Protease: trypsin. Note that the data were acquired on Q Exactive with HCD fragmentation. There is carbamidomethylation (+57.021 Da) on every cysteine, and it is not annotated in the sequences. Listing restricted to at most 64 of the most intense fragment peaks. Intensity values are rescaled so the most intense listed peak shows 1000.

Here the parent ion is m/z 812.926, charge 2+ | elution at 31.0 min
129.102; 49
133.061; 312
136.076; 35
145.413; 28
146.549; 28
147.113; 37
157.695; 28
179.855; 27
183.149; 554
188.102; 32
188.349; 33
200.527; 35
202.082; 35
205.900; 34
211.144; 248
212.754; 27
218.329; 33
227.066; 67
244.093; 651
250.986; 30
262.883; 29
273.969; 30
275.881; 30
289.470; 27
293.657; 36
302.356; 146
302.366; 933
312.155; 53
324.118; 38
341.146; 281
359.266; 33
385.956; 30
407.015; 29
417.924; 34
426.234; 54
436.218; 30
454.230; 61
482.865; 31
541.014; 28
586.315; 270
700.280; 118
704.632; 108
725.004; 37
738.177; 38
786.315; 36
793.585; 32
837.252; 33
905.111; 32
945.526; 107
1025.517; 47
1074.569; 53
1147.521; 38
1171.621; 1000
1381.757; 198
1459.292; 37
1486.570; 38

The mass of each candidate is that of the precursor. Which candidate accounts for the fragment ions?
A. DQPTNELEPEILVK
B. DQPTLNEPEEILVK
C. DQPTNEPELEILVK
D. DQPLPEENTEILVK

D

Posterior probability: 99%
Annotated peaks: y10 at 1171.621, b2 at 244.093, internal-PL-CO at 183.149, b3 at 341.146, y10^2+ at 586.315, internal-PL at 211.144, y12 at 1381.757, internal-PEENTE at 700.280, y8 at 945.526, b2-NH3 at 227.066, b4 at 454.230, a4 at 426.234, y9 at 1074.569, y1-H2O at 129.102, b3-NH3 at 324.118, y1 at 147.113, y3 at 359.266, b4-H2O at 436.218